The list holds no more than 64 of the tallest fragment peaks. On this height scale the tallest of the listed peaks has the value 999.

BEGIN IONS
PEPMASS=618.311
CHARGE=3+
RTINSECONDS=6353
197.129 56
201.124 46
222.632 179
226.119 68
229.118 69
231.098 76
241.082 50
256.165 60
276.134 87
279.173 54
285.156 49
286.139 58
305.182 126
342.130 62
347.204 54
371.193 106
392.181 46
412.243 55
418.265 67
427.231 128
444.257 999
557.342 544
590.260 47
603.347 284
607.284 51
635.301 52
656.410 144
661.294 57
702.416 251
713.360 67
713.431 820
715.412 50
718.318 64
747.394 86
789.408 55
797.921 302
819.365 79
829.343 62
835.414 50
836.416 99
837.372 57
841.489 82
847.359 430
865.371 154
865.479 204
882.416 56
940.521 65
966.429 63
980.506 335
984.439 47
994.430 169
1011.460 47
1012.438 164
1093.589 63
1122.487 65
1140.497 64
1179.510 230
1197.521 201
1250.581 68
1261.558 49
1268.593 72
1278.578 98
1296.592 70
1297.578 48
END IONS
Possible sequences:
- EETYRGEFQGVLPTAR - 0.99
Theoretical neutral mass: 1851.9115 Da
Share of listed intensity explained: 68%
Residues the ladder does not order: Y4-E7, T14-R16
Ion assignments: 444.257 = y4 | 713.431 = y7 | 557.342 = y5 | 847.359 = b7-H2O | 797.921 = y14++ | 1179.510 = b10-H2O | 1197.521 = b10 | 222.632 = y4++ | 994.430 = b8-H2O | 1012.438 = b8 | 865.371 = b7 | 656.410 = y6 | 427.231 = y4-NH3 | 1278.578 = b11-H2O | 276.134 = internal-FQ | 747.394 = y13++ | 841.489 = y8 | 231.098 = a2 | 1268.593 = a11 | 1296.592 = b11 | 1122.487 = b9-H2O | 718.318 = b6-H2O | 1140.497 = b9 | 342.130 = b3-H2O | 837.372 = a7 | 661.294 = b5-H2O | 412.243 = y8-H2O++ | 789.408 = y14-NH3++ | 279.173 = y5++ | 347.204 = y3 | 241.082 = b2-H2O | 285.156 = internal-QGV | 984.439 = a8 | 590.260 = b10-H2O++
Probably mixed in: AALDYVGQITGK [z=2] - 256.165 = b3 | 305.182 = y3 | 371.193 = b4 | 418.265 = y4 | 603.347 = y6 | 702.416 = y7 | 865.479 = y8 | 980.506 = y9 | 1093.589 = y10

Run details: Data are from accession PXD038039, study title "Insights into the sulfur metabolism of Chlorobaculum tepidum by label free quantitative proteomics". The sample was sourced from Chlorobaculum tepidum TLS. Enzymatic digestion was performed using trypsin. Fragmentation by HCD.